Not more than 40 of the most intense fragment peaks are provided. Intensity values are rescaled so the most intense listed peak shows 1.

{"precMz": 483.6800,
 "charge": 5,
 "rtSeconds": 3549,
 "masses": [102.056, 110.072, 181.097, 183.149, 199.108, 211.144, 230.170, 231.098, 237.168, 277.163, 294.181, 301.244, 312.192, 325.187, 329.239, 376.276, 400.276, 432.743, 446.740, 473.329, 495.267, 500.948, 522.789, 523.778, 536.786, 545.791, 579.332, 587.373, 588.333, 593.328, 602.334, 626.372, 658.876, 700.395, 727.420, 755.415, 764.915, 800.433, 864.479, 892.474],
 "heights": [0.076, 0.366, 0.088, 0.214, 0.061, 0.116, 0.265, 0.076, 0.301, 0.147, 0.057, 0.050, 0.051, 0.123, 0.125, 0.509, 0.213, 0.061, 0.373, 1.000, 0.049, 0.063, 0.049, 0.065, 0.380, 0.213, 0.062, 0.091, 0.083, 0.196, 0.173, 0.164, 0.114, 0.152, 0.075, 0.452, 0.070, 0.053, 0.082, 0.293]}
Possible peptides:
1. (tmt)-VAPEEHPTLLTEAPLNPK(tmt) (very high, 99%)
Modifications: a TMT 6/10/11-plex tag on the N-terminus and a TMT 6/10/11-plex tag on K18 | Formula: C104[13C]8H182N24[15N]2O32 | Calculated monoisotopic mass: 2413.3623 Da | Precursor mass error: +0.6 ppm | Explained intensity: 93% | Bonds covered: 12 of 17 | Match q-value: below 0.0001 | Precursor neutral mass: 2413.364 Da
Peak identities: 376.28 (y1); 473.33 (y2); 237.17 (y2^2); 587.37 (y3); 329.24 (b1); 400.28 (b2); 626.37 (b4); 755.42 (b5); 892.47 (b6); 446.74 (b6^2); 495.27 (b7^2); 545.79 (b8^2); 602.33 (b9^2); 658.88 (b10^2); 536.79 (b8-18^2); 593.33 (b9-18^2); 700.40 (b11-18^2); 764.92 (b12-18^2); 800.43 (b13-18^2); 301.24 (a1); 727.42 (a5); 864.48 (a6); 181.10 (internal-PT-18); 183.15 (internal-PL-28); 199.11 (internal-PT); 211.14 (internal-PL); 231.10 (internal-TE); 294.18 (internal-PTL-18); 312.19 (internal-PTL); 325.19 (internal-PLN); 102.06 (immonium E); 110.07 (immonium H); 230.17 (cleaved tag)

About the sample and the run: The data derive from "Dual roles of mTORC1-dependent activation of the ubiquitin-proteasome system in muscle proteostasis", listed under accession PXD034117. In terms of species, the sample is from Mus musculus. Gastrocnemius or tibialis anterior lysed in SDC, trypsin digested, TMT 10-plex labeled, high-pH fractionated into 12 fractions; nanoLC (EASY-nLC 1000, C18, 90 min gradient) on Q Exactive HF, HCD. Recorded for this sample: material: skeletal muscle. Cleaved with trypsin. Acquisition instrument: Q Exactive HF.